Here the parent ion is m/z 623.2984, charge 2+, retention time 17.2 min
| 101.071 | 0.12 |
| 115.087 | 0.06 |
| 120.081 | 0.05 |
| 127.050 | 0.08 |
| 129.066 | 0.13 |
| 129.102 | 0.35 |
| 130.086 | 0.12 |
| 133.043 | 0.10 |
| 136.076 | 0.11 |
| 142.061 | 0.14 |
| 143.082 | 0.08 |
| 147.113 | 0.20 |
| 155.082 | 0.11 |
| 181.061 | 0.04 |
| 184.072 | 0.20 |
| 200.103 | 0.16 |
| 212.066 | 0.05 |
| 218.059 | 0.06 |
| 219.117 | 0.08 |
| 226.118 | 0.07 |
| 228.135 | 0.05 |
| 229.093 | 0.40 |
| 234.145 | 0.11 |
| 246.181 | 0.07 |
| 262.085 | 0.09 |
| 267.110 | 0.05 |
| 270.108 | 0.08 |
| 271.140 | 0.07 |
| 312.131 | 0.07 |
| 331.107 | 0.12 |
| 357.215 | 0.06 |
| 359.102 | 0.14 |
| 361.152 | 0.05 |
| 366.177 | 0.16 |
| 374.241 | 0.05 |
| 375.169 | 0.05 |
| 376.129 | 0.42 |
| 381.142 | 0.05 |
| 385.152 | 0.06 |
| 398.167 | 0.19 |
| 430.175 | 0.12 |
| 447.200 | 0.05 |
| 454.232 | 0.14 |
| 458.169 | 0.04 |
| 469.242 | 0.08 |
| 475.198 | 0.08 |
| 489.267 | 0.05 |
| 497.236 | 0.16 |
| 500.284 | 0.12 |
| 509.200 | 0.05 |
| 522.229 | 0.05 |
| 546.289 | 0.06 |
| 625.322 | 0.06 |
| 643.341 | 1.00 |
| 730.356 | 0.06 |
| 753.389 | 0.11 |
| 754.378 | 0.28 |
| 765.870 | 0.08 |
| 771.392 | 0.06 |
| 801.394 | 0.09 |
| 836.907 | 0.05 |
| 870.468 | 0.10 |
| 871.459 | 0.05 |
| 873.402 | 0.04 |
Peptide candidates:
#1 (cam)-GNM(ox)VQPGDQVK | leaning
Neutral mass: 1244.582 Da
Peak assignments: 101.071 immonium Q | 129.102 y(1)-H2O | 130.086 y(1)-NH3 | 147.113 y(1) | 155.082 internal PG | 212.066 b(2)-NH3 | 226.118 internal QP | 228.135 internal VQ | 229.093 b(2) | 246.181 y(2) | 262.085 internal NM(ox) | 270.108 internal PGD | 312.131 b(3)-CH4SO | 357.215 y(3)-NH3 | 359.102 b(3)-NH3 | 361.152 internal NM(ox)V | 374.241 y(3) | 375.169 internal M(ox)VQ | 376.129 b(3) | 398.167 internal QPGD | 447.200 a(4) | 458.169 b(4)-NH3 | 475.198 b(4) | 489.267 y(4) | 497.236 internal PGDQV | 546.289 y(5) | 643.341 y(6) | 753.389 y(7)-H2O | 754.378 y(7)-NH3 | 870.468 y(8)

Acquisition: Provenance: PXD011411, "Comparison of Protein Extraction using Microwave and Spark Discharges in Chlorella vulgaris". Biological source: Chlorella vulgaris. Sample details: material: whole cells; treatment: spark discharge; extract: pellet; time: directly processed. Digestion of the proteins employed trypsin. For these measurements the instrument was Q Exactive and fragmentation was done by HCD.